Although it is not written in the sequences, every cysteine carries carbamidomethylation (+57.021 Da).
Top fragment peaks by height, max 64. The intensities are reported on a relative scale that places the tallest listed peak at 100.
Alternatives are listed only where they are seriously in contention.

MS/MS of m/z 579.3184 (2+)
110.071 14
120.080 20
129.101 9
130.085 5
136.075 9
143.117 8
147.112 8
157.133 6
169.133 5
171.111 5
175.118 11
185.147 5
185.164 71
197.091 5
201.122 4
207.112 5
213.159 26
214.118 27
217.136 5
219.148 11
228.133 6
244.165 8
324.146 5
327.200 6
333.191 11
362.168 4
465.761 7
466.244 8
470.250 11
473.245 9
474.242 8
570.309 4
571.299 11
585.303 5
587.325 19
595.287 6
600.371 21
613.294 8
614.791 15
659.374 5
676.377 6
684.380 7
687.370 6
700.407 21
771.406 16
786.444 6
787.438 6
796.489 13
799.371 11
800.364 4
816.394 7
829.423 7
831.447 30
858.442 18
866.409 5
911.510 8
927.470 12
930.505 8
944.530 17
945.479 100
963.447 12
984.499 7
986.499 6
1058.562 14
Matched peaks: 147.11: y1; 333.19: y2; 470.25: y3; 571.30: y4; 684.38: y5; 771.41: y6; 858.44: y7; 945.48: y8; 473.25: y8 2+; 1058.56: y9; 213.16: b2; 129.10: y1-H2O; 130.09: y1-NH3; 927.47: y8-H2O; 185.16: a2; 570.31: precursor-H2O 2+; 201.12: internal LS; 324.15: internal HW; 110.07: immonium H
Top hit: VLSSSLTHWK (99%)
Calculated monoisotopic mass: 1156.6241 Da; Error: -1.6 ppm; Explained intensity: 45%; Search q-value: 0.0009; From protein: Ragulator complex protein LAMTOR1 (LAMTOR1, Q6IAA8); Species: Homo sapiens; Measured neutral mass: 1156.622 Da; Order not fixed by the main ion series: none

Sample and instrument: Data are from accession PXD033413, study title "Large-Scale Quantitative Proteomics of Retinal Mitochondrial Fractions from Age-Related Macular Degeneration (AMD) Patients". Species of origin: Homo sapiens. Conditions of this sample: material: retinal pigment epithelium, organelle-enriched fraction; clinical group: no AMD (Minnesota Grading System stage 1). Cleavage enzyme: trypsin. Measured on Orbitrap Fusion Lumos.